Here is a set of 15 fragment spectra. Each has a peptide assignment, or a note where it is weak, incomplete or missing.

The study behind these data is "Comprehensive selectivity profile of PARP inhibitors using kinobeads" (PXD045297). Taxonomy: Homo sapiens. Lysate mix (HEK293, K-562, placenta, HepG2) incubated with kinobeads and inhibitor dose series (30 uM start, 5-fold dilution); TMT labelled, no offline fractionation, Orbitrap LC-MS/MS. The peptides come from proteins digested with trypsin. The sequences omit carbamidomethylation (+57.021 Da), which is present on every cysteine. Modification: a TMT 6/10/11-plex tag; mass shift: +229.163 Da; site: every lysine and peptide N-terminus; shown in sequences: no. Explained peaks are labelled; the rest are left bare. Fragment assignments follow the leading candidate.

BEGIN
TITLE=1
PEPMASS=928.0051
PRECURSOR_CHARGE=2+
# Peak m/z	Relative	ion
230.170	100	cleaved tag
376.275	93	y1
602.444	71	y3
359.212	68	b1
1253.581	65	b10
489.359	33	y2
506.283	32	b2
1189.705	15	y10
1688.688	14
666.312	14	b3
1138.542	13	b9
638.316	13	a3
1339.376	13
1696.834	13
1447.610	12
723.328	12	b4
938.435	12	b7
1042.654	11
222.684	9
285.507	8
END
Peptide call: EFCGAGSVTDLIK (almost certain, 99%)

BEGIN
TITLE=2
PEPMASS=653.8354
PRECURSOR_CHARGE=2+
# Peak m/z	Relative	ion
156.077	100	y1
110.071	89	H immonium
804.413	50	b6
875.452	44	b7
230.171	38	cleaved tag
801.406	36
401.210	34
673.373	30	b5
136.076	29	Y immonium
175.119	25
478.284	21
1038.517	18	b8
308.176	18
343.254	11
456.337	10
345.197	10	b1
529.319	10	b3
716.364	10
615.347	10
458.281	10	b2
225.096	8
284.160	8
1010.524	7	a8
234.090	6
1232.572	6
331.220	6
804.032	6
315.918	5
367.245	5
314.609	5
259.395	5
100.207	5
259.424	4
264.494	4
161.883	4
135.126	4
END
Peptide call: DIASGMAYLH (almost certain, 99%)

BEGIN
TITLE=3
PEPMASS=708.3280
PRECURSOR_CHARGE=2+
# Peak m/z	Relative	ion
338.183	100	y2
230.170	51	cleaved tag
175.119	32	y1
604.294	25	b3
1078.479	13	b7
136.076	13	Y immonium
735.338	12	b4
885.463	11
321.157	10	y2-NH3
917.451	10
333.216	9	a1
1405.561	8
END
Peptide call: MQDMVEDYR (almost certain, 99%)

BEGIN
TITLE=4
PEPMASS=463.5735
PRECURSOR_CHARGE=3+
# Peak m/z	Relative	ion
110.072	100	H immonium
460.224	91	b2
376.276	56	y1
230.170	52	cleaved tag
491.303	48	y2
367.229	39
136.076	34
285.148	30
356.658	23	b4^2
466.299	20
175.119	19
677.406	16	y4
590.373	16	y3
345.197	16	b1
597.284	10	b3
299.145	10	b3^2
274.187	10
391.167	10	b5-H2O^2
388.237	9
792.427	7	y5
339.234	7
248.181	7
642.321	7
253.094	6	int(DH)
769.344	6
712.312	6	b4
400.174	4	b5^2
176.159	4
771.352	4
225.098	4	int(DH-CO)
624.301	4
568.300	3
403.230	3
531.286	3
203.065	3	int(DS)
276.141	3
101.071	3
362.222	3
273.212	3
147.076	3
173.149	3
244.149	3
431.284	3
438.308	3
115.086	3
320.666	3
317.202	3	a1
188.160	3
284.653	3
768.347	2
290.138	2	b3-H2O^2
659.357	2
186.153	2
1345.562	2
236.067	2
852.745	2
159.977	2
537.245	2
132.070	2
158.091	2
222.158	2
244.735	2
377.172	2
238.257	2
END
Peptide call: DDHDSVDK (almost certain, 99%)

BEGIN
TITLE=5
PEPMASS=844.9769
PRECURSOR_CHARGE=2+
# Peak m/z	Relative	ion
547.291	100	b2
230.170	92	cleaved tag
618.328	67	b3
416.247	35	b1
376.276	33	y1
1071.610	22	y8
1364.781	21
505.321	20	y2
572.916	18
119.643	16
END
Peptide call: WMAPEVAAVEK (almost certain, 99%)

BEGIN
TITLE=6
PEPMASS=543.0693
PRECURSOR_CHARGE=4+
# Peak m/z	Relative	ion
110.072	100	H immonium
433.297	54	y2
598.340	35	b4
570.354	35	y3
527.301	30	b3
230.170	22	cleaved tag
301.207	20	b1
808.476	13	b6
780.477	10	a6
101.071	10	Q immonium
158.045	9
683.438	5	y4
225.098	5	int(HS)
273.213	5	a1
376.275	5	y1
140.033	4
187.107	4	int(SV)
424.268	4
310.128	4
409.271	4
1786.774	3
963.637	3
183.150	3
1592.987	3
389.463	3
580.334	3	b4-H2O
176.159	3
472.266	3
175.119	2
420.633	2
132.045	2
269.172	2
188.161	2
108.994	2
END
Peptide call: APQ[+0.9840]APLHSVVQQLHGK (almost certain, 98%)

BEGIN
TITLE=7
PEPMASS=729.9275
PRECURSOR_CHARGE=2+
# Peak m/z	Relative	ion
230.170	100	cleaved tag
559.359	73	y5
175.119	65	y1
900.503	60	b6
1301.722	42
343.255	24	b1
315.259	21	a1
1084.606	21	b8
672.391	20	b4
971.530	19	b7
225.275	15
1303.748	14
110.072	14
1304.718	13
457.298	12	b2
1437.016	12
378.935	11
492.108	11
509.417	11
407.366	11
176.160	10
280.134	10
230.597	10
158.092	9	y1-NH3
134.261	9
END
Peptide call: LNQSLDALLSR (almost certain, 99%)

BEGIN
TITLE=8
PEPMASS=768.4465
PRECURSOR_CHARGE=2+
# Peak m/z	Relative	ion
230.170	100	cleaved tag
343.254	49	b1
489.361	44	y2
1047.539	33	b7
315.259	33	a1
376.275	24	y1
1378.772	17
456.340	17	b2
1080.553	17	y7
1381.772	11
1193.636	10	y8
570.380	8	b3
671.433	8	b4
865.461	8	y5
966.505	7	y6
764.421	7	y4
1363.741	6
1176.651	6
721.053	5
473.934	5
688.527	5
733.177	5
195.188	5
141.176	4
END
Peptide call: LLNTTCDLK (about even, 50%) or LINTTCDLK (about even, 50%)
The sequence fits with Ile and with Leu.

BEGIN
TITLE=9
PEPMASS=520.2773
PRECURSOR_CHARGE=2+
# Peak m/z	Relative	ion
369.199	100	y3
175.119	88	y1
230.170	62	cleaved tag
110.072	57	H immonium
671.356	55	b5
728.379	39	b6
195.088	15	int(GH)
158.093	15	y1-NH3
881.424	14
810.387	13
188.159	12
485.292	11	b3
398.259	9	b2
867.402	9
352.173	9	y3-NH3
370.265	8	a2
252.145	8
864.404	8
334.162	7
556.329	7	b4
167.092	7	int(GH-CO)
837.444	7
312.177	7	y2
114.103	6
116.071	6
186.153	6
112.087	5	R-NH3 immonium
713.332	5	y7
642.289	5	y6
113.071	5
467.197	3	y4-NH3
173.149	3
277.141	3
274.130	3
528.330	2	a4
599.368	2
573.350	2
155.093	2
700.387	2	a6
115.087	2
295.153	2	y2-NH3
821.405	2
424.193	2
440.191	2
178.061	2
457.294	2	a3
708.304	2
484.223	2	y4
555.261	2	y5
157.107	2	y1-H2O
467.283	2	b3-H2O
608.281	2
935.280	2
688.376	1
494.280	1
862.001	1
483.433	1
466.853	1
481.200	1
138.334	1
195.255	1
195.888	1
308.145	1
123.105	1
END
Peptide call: PASADGHR (almost certain, 99%)

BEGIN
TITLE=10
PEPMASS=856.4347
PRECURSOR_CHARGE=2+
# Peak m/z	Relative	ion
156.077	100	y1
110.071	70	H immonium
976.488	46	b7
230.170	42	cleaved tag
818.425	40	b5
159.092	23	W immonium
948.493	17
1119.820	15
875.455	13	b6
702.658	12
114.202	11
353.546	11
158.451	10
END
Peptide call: LSCLDGTPPLSWH (more likely than not, 70%)

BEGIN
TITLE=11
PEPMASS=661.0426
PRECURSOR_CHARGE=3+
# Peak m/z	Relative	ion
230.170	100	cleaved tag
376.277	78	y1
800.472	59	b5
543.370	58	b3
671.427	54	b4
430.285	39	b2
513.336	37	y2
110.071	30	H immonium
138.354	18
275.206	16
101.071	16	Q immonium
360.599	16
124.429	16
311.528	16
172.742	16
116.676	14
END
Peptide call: SLIQEPSQQDLHK (almost certain, 99%)

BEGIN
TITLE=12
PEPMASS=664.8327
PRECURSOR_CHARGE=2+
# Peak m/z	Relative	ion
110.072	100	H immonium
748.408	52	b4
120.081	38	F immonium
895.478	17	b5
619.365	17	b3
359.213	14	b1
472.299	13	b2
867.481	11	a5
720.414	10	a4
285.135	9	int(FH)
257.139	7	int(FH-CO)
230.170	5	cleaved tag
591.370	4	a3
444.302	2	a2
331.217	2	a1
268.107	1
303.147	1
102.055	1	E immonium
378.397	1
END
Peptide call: ELFEFHFM (highly likely, 95%)

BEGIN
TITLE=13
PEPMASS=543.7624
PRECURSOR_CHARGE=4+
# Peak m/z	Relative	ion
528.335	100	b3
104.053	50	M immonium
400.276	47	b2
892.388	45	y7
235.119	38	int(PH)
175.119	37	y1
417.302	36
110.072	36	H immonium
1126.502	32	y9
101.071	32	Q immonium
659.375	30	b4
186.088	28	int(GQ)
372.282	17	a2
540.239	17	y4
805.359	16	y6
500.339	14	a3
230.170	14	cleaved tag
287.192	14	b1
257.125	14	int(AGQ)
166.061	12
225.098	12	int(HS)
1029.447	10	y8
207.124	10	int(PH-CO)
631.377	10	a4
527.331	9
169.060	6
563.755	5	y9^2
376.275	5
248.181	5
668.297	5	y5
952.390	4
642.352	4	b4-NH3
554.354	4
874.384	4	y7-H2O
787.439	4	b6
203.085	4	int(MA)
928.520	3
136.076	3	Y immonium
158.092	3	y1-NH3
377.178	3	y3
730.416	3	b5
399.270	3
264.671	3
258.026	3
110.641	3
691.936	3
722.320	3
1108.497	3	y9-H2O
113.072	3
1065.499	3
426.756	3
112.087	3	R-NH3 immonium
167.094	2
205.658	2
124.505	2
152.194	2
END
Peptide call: GLQMAGQMPHSHQYSDR (almost certain, 99%)

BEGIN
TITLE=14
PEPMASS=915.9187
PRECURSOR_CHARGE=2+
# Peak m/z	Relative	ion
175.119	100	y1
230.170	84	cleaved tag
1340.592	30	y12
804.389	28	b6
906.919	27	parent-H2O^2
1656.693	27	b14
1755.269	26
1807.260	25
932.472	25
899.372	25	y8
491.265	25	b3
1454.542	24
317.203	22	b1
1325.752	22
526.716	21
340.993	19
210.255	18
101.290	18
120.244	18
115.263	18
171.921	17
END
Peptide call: SSSPSEQGSNSTYDR (highly likely, 85%)

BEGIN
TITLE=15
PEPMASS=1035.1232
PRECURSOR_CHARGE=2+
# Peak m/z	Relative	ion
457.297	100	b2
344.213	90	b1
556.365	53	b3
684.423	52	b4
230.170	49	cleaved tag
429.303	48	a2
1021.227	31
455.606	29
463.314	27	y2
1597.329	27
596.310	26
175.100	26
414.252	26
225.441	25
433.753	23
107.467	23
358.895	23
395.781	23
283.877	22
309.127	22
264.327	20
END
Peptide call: NIVQPLAETGLQLSK (highly likely, 85%)